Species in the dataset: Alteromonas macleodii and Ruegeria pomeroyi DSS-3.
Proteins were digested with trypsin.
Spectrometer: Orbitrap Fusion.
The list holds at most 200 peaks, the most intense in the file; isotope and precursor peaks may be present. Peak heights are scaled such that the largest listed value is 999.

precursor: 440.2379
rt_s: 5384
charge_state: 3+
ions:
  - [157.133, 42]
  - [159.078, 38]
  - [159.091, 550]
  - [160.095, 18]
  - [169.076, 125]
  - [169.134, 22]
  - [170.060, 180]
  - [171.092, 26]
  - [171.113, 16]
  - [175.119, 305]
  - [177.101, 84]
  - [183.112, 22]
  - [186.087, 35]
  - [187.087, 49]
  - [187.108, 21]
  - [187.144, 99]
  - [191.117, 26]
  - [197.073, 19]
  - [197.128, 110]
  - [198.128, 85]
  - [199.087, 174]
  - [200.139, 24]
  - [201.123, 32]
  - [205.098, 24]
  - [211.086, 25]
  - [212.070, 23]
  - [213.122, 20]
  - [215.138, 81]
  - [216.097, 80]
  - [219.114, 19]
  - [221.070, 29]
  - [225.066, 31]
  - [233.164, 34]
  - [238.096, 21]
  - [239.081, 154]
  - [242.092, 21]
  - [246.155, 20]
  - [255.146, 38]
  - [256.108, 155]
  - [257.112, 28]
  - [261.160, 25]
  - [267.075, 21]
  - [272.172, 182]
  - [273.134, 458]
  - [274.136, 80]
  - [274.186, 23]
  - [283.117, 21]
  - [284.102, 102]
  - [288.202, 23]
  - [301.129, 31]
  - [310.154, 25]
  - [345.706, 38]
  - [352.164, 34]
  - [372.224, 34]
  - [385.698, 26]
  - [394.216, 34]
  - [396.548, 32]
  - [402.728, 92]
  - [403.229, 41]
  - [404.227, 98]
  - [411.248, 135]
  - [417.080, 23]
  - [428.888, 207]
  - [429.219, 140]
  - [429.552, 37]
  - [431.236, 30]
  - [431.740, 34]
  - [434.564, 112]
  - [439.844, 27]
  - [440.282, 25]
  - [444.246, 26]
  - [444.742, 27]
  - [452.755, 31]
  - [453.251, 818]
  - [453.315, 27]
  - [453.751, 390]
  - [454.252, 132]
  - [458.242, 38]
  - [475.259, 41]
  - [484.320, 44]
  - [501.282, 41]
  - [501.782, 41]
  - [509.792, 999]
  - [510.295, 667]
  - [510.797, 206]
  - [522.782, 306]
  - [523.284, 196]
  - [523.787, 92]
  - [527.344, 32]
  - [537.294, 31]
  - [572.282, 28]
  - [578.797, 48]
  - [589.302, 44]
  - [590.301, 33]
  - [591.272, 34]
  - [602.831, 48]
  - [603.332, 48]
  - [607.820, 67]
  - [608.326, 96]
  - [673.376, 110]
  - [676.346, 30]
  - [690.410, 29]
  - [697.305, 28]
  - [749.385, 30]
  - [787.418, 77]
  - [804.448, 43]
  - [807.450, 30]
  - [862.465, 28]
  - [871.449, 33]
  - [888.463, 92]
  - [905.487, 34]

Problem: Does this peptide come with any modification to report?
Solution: No reportable modification.

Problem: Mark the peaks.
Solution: y8²⁺ = 509.792; y7²⁺ = 453.251; y8²⁺ M+1 = 510.295; immonium W = 159.091; a2 = 273.134; y7²⁺ M+1 = 453.751; y1 = 175.119; y8²⁺ M+2 = 510.797; y2 = 272.172; y3-NH3 = 411.248; y7²⁺ M+2 = 454.252; p-NH3³⁺ = 434.564; int. IT-H2O = 197.128; y5-NH3 = 673.376; b2-NH3 = 284.102; int. IT-CO = 187.144; y6²⁺ = 402.728; y7-NH3 = 888.463; int. IT = 215.138; a2 M+1 = 274.136; int. TN = 216.097; y6-NH3 = 787.418; y9²⁺ = 602.831; y9²⁺ M+1 = 603.332; y6 = 804.448; y6²⁺ M+1 = 403.229; y8-NH3²⁺ = 501.282; y8-NH3²⁺ M+1 = 501.782; y5²⁺ = 345.706; y2-NH3 = 255.146; y6-NH3²⁺ = 394.216; y7 = 905.487; y4 = 527.344; b2 = 301.129; y5 = 690.410; y7-NH3²⁺ = 444.742; y7-H2O²⁺ = 444.246; b2-H2O = 283.117; immonium W M+1 = 160.095

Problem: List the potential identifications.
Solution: NWITNYVRPR (near certain)

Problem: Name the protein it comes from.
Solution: Acetyl-coenzyme A carboxylase carboxyl transferase subunit beta (accD, Q5LLV4, Ruegeria pomeroyi), residues 2 to 11.

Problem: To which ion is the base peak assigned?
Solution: The m/z 509.792 peak is y8²⁺, meaning the last 8 residues (ITNYVRPR), charge 2+.

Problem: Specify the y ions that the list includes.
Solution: y1, y2, y4, y5, y6, y7, y8 and y9.

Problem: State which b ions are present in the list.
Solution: b2.